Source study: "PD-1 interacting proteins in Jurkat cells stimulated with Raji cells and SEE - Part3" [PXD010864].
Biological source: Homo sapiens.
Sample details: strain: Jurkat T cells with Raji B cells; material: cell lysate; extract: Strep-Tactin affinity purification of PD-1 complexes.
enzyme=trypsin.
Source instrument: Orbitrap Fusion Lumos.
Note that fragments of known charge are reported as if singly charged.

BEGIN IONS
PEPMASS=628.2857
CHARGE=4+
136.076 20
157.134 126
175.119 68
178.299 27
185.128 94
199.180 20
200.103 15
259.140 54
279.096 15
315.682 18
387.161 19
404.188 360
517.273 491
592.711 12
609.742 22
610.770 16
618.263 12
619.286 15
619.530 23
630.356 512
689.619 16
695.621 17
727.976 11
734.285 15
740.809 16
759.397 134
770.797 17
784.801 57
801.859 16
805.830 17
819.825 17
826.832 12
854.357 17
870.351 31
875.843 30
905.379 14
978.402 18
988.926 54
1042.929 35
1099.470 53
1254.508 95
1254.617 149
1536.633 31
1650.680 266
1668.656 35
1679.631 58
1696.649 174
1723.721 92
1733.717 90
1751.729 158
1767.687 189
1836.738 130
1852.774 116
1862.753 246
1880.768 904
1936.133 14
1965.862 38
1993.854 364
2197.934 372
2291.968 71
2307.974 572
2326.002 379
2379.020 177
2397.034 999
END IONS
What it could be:
1. IAQLEEELEEEQGNTELINDR with a calcium ion in place of two protons (+37.947 Da) (unlocalised)	90%
Taxon: Homo sapiens
Precursor neutral mass: 2509.114 Da
Peak labels:
2397.03: y20
1880.77: b16
2307.97: y19-18
630.36: y5
517.27: y4
2326.00: y19
2197.93: y18
1993.85: b17
404.19: y3
1650.68: b14
1862.75: b16-18
2379.02: y20-18
1751.73: b15
759.40: y6
157.13: a2
1852.77: a16
185.13: b2
1723.72: a15
1733.72: b15-18
175.12: y1
259.14: y4(2+)
1099.47: y18(2+)
1965.86: a17
1042.93: y17(2+)
1536.63: b13
387.16: y3-17
315.68: y5(2+)
978.40: y16(2+)
200.10: int. AQ